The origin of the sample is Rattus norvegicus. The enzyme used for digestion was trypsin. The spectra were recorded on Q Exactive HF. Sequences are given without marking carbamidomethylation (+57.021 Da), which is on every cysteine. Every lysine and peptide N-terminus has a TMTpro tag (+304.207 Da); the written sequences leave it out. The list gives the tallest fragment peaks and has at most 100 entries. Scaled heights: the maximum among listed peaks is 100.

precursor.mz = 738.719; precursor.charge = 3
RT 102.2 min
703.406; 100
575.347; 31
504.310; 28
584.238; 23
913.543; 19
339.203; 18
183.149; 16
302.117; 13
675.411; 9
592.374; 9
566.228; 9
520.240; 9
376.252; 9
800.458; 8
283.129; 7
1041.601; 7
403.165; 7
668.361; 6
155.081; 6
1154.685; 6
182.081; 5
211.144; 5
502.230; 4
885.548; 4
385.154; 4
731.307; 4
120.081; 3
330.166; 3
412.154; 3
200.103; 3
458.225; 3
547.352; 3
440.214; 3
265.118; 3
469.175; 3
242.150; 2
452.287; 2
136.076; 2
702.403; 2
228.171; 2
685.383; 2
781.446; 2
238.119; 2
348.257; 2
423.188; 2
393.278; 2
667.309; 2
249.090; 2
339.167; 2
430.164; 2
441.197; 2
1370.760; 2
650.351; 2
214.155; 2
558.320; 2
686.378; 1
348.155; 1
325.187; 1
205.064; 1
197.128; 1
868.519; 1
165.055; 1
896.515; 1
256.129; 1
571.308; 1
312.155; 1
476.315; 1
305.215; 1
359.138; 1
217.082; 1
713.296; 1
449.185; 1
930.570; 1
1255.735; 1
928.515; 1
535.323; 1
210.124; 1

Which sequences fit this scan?
AQAQPIQLTDLFPGM[+15.9949]TY
Conf.: secure

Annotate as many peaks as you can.
120.081: imm(F); 136.076: imm(Y); 155.081: PG internal; 182.081: y1; 183.149: PI-CO internal; 200.103: QA internal; 205.064: GM[+15.9949] internal; 211.144: PI internal; 214.155: IQ-CO internal; 217.082: TD internal; 242.150: IQ internal; 249.090: M[+15.9949]T internal; 265.118: y2-H2O; 283.129: y2; 302.117: PGM[+15.9949] internal; 305.215: cleaved tag; 312.155: LTD-H2O internal; 330.166: LTD internal; 339.203: QPI internal; 348.257: a1; 376.252: b1; 403.165: PGM[+15.9949]T internal; 412.154: y3-H2O; 423.188: y4-CH4SO; 430.164: y3; 449.185: FPGM[+15.9949] internal; 452.287: PIQL internal; 458.225: QLTD internal; 469.175: y4-H2O; 476.315: a2; 504.310: b2; 520.240: y5-CH4SO; 547.352: a3; 558.320: b3-NH3; 566.228: y5-H2O; 575.347: b3; 584.238: y5; 667.309: y6-CH4SO; 668.361: PIQLTD internal; 675.411: a4; 686.378: b4-NH3; 703.406: b4; 713.296: y6-H2O; 731.307: y6; 800.458: b5; 885.548: a6; 896.515: b6-NH3; 913.543: b6; 1041.601: b7; 1154.685: b8; 1255.735: b9; 1370.760: b10